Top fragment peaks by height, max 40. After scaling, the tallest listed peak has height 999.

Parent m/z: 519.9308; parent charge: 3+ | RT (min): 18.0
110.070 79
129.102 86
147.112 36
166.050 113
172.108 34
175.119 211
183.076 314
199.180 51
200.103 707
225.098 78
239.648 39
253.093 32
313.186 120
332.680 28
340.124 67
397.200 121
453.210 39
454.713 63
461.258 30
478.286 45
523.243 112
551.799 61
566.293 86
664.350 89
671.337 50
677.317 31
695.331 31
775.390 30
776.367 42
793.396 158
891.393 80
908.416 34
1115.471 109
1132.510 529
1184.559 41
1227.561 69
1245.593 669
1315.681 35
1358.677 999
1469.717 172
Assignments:
175.119 → y1 +R
478.286 → y3 +FR
239.648 → y3²⁺
664.350 → y5 +GE
332.680 → y5²⁺
793.396 → y6 +E
397.200 → y6²⁺
908.416 → y7 +D
454.713 → y7²⁺
523.243 → y8²⁺ +H
1132.510 → y9 +S
1245.593 → y10 +L
1358.677 → y11 +L
200.103 → b2 +AQ
313.186 → b3 +L
1227.561 → b11
461.258 → y3-NH3
775.390 → y6-H2O
776.367 → y6-NH3
891.393 → y7-NH3
1469.717 → y12-NH3
183.076 → b2-NH3
172.108 → a2
225.098 → internal SH
253.093 → internal HD
340.124 → internal SHD
453.210 → internal LSHD
110.070 → Imm-H
Best candidate: AQLLSHDEGEFRR
Chance of being right: 0.99
PTMs: none
Chemical formula: C66H104N22O22
Precursor error: +0.7 ppm
Bond coverage: 10 of 12
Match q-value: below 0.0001
Species: Sordaria macrospora
Measured neutral mass: 1556.771 Da
Stretches of unproven order: A1-Q2, G9-E10

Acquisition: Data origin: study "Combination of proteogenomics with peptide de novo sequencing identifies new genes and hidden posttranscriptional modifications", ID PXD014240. Material from Sordaria macrospora was analysed. Sample details: strain: R19027 (wild type); genotype: wild type; genome: PRJNA391581; material: mycelium; time: 7 days; medium: BMM liquid medium; method: trypsin digestion, pH 8. Peptides were generated by digestion with trypsin.